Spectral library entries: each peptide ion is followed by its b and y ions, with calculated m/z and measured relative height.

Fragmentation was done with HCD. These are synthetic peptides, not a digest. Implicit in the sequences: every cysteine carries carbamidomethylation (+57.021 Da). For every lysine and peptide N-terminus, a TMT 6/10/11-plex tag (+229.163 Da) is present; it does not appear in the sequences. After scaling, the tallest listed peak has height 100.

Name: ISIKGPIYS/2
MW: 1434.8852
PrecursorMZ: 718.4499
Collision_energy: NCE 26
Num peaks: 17
269.113 2 y2
343.254 24 b1
430.286 7 b2
450.818 22 b4 2+
479.250 2 y4
479.328 11 b5 2+
527.855 3 b6 2+
536.271 2 y5
543.370 8 b3
547.326 1 y8 2+
584.397 95 b7 2+
665.929 100 b8 2+
893.529 9 y6
900.628 5 b4
957.650 3 b5
1006.613 3 y7
1093.646 21 y8

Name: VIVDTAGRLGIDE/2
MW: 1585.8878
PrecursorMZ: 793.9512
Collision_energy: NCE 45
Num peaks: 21
148.060 4 y1
263.087 16 y2
329.239 100 b1
433.193 1 y4
442.323 45 b2
541.391 16 b3
546.277 2 y5
606.369 2 b10 2+
656.418 34 b4
702.378 2 y6
720.425 2 b12 2+
757.466 11 b5
759.400 3 y7
828.503 5 b6
830.437 4 y8
885.524 4 b7
931.484 20 y9
1046.511 3 y10
1145.580 3 y11
1211.731 1 b10
1258.664 4 y12

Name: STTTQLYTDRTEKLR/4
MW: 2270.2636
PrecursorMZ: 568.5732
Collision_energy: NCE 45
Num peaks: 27
175.119 99 y1
288.203 11 y2
317.202 43 b1
323.234 11 y3 2+
344.556 50 y6 3+
382.898 5 y7 3+
387.755 9 y4 2+
418.250 85 b2
438.279 20 y5 2+
470.935 6 y9 3+
516.330 43 y6 2+
519.298 100 b3
551.316 9 y11 3+
573.843 8 y7 2+
620.345 70 b4
624.367 10 y8 2+
645.461 10 y3
652.363 14 y14 3+
698.867 10 b10 2+
705.899 31 y9 2+
748.404 56 b5
762.441 30 y10 2+
826.470 13 y11 2+
861.488 14 b6
875.551 10 y5
876.994 14 y12 2+
927.518 9 y13 2+

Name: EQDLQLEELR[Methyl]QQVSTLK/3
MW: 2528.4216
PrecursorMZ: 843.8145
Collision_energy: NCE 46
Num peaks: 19
359.213 43 b1
376.276 45 y1
487.271 18 b2
489.360 16 y2
590.407 10 y3
602.298 100 b3
658.417 3 y9 2+
677.440 22 y4
715.382 28 b4
722.938 2 y10 2+
776.508 7 y5
843.441 45 b5
877.468 1 b12 2+
904.567 5 y6
956.525 12 b6
1032.625 3 y7
1085.568 9 b7
1214.610 7 b8
1327.694 2 b9

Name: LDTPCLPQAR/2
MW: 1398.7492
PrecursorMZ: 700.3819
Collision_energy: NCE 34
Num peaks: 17
175.119 86 y1
246.156 6 y2
343.254 30 b1
374.215 1 y3
421.221 1 y7 2+
458.281 100 b2
471.267 20 y4
559.329 30 b3
584.352 5 y5
744.382 2 y6
816.412 19 b5
841.435 29 y7
929.496 25 b6
942.483 42 y8
1057.510 16 y9
1154.608 3 b8
1225.645 4 b9

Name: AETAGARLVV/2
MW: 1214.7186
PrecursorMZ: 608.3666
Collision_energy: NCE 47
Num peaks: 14
118.086 4 y1
217.155 11 y2
301.207 48 b1
430.250 53 b2
443.751 47 b7 2+
500.293 3 b8 2+
531.298 60 b3
602.335 55 b4
614.398 8 y6
659.356 100 b5
685.436 7 y7
730.393 47 b6
786.483 22 y8
915.526 11 y9